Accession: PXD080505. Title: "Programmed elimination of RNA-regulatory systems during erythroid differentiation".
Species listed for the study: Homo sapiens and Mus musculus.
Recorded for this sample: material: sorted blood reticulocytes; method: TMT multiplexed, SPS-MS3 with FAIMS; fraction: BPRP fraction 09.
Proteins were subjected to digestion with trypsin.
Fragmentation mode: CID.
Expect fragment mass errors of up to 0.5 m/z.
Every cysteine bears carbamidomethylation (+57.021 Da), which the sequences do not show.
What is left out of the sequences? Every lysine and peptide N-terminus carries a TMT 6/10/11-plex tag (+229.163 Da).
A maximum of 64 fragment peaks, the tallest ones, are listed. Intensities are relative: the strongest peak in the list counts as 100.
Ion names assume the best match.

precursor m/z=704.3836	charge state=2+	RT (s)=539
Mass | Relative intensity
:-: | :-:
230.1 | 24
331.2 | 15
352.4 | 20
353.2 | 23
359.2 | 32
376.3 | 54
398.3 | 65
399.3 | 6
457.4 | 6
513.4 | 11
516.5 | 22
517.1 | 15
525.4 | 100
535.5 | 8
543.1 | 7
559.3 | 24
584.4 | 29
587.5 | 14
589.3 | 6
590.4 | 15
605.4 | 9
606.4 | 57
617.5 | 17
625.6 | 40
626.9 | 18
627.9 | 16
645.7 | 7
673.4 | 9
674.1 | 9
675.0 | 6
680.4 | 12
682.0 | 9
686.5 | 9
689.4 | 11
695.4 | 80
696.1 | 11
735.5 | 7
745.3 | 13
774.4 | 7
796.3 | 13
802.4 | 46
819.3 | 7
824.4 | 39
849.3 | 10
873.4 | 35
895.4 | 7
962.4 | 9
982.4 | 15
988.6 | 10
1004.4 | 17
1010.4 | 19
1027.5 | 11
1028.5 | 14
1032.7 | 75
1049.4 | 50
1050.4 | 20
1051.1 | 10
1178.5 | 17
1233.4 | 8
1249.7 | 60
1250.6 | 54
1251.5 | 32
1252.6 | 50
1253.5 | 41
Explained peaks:
376.3 y1
513.4 y2
584.4 y3
735.5 y4
849.3 y5
1049.4 y7
525.4 y7²⁺
359.2 b1
559.3 b3
673.4 b4
824.4 b5
895.4 b6
331.2 a1
695.4 parent-H2O²⁺
1050.4 y7 isotope
Suggested sequence: ESLNEAHK plus a sodium ion in place of a proton (+21.982 Da), site not determined 90%
From protein: Spectrin alpha chain, erythrocytic 1 (Spta1, P08032)
Protein positions: 1281-1288
Organism: Mus musculus
Observed mass: 1406.753 Da